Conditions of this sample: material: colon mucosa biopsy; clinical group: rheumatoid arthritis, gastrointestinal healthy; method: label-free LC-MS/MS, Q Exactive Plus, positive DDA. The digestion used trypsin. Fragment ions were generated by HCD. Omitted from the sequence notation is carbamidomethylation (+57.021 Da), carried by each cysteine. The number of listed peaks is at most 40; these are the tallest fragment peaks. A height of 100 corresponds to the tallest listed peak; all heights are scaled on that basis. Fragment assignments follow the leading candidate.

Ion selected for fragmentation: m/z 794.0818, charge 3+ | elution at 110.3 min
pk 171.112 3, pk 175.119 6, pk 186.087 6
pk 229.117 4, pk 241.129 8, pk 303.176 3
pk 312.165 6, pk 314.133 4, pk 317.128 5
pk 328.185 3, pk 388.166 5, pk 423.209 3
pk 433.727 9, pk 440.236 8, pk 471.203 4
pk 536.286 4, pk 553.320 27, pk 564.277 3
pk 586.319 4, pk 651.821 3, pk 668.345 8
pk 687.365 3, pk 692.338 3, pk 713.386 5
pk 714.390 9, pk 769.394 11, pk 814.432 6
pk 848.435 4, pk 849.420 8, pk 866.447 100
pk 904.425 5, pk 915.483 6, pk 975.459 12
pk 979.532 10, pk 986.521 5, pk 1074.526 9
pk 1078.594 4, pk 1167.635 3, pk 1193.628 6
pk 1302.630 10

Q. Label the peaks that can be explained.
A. [(175.119, "y1 +R"), (303.176, "y2 +Q"), (440.236, "y3 +H"), (553.320, "y4 +I"), (668.345, "y5 +D"), (769.394, "y6 +T"), (866.447, "y7 +P"), (433.727, "y7^2"), (979.532, "y8 +I"), (1078.594, "y9 +V"), (1193.628, "y10 +D"), (186.087, "b3 +AGG"), (317.128, "b4 +M"), (388.166, "b5 +A"), (904.425, "b10"), (975.459, "b11 +A"), (1074.526, "b12 +V"), (1302.630, "b14 +LD"), (651.821, "b14^2"), (423.209, "y3-NH3"), (536.286, "y4-NH3"), (848.435, "y7-H2O"), (849.420, "y7-NH3"), (471.203, "b6-H2O"), (171.112, "int(AV)"), (229.117, "int(LD)"), (314.133, "int(PTD)"), (328.185, "int(VLD)"), (564.277, "int(PTDIH)"), (692.338, "int(PTDIHQ)")]

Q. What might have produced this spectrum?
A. AGGMATTGKEAVLDVIPTDIHQR (0.99)

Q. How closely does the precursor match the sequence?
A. Theory gives m/z 794.0812; the error is then +0.8 ppm.

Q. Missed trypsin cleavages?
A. Missed cleavage count: 1; located after K9.